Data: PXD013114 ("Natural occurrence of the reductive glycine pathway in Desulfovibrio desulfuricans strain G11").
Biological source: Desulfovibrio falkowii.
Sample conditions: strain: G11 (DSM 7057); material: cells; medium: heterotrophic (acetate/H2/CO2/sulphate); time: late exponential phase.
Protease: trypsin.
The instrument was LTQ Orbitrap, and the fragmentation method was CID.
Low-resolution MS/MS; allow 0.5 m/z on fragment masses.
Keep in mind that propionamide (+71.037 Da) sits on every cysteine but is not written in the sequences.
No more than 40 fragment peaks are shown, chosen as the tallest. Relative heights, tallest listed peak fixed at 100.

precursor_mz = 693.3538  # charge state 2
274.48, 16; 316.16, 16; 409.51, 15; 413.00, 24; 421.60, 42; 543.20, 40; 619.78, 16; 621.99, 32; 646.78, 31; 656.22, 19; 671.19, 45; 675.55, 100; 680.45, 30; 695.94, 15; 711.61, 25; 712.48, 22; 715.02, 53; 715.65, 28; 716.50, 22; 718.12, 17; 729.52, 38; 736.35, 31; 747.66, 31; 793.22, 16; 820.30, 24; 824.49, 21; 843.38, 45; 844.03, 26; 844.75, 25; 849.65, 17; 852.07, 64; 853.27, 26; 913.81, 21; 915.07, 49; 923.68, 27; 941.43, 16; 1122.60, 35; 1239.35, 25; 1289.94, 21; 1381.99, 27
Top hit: DLFSAHGDPISVK
ID confidence: fairly confident, 90%
Molecular formula: C62H96N16O20 | Theoretical neutral mass: 1384.6987 Da | Mass error: -4.1 ppm | Intensity explained: 24% | Bonds covered: 4 of 12 | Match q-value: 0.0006 | Stretches of unproven order: D1-A5, G7-D8, P9-V12
Ions assigned:
316.16: y3-17
543.20: y5
671.19: b6
715.02: y7
843.38: b8
852.07: y8
1239.35: b12